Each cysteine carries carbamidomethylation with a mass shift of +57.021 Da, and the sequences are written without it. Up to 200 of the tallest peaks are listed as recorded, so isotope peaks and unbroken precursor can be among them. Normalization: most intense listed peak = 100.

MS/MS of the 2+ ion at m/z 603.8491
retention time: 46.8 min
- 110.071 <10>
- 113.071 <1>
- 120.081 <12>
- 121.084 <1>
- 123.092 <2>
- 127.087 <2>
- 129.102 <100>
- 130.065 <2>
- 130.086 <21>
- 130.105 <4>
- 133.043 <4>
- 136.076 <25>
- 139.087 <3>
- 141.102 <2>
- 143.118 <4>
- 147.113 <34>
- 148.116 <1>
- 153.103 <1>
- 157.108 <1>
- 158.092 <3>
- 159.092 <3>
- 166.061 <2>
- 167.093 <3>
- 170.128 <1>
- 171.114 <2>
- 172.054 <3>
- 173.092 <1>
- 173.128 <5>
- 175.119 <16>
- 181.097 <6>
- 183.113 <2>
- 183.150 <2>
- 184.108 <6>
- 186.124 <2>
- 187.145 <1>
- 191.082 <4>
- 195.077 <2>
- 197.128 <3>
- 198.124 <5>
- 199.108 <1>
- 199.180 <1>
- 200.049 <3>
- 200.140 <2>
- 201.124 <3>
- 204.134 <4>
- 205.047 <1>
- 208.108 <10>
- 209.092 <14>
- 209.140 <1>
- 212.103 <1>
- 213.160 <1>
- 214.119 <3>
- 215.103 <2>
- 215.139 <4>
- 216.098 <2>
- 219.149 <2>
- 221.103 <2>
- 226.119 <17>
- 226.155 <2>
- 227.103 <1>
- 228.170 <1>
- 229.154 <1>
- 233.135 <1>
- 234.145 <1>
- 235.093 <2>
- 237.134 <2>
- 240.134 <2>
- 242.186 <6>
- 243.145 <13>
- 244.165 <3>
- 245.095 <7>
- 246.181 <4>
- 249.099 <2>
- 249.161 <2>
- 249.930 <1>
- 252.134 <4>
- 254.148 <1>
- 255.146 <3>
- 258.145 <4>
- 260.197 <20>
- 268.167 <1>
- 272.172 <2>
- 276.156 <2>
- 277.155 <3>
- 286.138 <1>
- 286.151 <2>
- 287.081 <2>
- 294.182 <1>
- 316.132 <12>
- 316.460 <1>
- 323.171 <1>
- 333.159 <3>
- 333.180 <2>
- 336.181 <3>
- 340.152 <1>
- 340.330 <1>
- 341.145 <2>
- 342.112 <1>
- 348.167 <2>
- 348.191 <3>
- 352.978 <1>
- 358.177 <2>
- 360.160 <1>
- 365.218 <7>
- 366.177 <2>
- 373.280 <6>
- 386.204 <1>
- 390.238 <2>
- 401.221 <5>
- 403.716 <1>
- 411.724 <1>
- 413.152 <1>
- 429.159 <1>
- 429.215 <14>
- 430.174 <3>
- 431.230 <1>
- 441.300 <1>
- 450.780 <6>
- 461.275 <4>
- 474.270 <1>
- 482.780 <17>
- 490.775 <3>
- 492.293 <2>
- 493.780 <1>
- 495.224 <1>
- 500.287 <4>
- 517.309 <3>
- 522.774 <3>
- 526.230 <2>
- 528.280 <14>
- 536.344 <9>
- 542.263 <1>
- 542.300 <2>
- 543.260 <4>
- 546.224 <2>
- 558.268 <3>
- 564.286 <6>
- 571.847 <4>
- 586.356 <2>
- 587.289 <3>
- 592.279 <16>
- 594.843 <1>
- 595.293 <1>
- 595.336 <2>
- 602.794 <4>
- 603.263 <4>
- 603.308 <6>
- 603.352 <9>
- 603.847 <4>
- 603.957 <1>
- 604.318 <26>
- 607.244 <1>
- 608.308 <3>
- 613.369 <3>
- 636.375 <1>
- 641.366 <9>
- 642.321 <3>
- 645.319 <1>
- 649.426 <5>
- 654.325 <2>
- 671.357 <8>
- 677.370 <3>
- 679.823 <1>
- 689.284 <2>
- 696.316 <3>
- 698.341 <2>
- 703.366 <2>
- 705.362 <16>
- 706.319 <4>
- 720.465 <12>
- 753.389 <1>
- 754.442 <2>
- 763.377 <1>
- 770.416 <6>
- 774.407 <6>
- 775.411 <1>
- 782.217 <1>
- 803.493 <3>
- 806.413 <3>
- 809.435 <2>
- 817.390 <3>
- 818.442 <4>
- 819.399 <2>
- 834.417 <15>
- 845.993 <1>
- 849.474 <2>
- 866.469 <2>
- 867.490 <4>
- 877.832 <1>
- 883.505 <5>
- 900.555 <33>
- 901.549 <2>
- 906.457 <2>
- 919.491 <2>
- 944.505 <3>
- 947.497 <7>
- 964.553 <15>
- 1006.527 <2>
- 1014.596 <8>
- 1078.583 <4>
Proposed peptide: KNPM[Oxidation]ALYILK
Confidence: almost certain
Other candidates: none
Modifications: oxidation on M4; Calculated mass: 1205.6842 Da; Mass error: -0.5 ppm; Explained intensity: 51%; Source protein: Hepatic and glial cell adhesion molecule (HEPACAM, Q14CZ8); Protein's organism: Homo sapiens
Fragment matches: y1+ (147.113), y2+ (260.197), y3+ (373.280), y4+ (536.344), y5+ (649.426), y6+ (720.465), y8+ (964.553), y8++ (482.780), b2+ (243.145), b5+ (558.268), b6+ (671.357), b6++ (336.181), b7+ (834.417), b8+ (947.497), y1-H2O+ (129.102), y1-NH3+ (130.086), y2-H2O+ (242.186), y8-CH4SO+ (900.555), y8-CH4SO++ (450.780), y8-NH3++ (474.270), y9-CH4SO+ (1014.596), b2-NH3+ (226.119), b3-NH3+ (323.171), b6-NH3+ (654.325), b7-CH4SO+ (770.416), b7-NH3+ (817.390), b8-CH4SO+ (883.505), p-CH4SO++ (571.847), p-H2O++ (594.843), p-NH3++ (595.336), p++ (603.847), internal-PM[Oxidation]A (316.132), internal-ALY (348.191), internal-LYI (390.238), internal-PM[Oxidation]AL (429.215), internal-NPM[Oxidation]A (430.174), internal-ALYI (461.275), internal-M[Oxidation]ALY (495.224), internal-PM[Oxidation]ALY (592.279), internal-PM[Oxidation]ALYI (705.362), imm. Y (136.076), y1-H2O+ 13C (130.105), y1+ 13C (148.116)

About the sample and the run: Derived from Homo sapiens. Conditions of this sample: clinical group: histologically normal; time: adult; material: spinal cord; extract: SDS-PAGE gel protein fractionation; method: gel fractionation, LTQ Orbitrap Elite; fraction: 12. The digesting enzyme was trypsin. Peptides were fragmented with HCD.